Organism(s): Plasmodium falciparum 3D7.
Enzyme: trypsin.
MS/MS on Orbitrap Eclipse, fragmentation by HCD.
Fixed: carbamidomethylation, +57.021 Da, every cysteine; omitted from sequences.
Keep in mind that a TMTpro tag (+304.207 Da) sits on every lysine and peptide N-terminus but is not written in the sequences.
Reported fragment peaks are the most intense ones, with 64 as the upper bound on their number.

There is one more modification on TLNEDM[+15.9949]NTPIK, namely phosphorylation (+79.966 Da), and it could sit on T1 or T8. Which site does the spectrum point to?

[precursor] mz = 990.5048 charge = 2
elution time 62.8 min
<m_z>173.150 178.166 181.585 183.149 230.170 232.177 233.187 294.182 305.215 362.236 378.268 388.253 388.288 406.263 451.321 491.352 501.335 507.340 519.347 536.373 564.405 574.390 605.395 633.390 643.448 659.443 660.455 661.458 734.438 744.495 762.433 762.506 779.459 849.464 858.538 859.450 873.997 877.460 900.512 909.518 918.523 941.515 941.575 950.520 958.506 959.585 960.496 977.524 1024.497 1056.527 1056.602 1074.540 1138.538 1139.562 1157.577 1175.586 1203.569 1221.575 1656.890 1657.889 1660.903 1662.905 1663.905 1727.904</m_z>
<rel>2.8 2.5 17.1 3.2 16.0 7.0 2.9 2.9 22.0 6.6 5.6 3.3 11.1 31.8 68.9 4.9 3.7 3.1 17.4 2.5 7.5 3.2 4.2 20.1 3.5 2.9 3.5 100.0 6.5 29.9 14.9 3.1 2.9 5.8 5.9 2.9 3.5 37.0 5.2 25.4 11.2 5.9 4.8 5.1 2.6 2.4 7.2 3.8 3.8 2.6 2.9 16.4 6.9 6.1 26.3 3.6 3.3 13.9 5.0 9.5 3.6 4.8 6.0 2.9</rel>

Compatible with b1 at 406.263, b3 at 633.390 and b5 at 877.460: T8. Not compatible: T1. T8 bears the modification, and the peptide is TLNEDM[+15.9949]NT[+79.9663]PIK.

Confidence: firm, 99%
Matched peaks: 661.458 is y3 | 451.321 is y1 | 877.460 is b5 | 406.263 is b1 | 744.495 is y4-H3PO4 | 305.215 is whole tag | 633.390 is b3 | 519.347 is b2 | 1074.540 is b7-CH4SO | 762.433 is b4 | 1221.575 is b8-H3PO4 | 564.405 is y2 | 960.496 is b6-CH4SO | 1138.538 is b7 | 734.438 is a4 | 858.538 is y5-H3PO4 | 941.515 is parent-H3PO4²⁺ | 849.464 is a5 | 378.268 is a1 | 491.352 is a2 | 605.395 is a3 | 1024.497 is b6 | 501.335 is b2-H2O | 643.448 is y3-H2O | 859.450 is b5-H2O | 958.506 is parent-CH4SO²⁺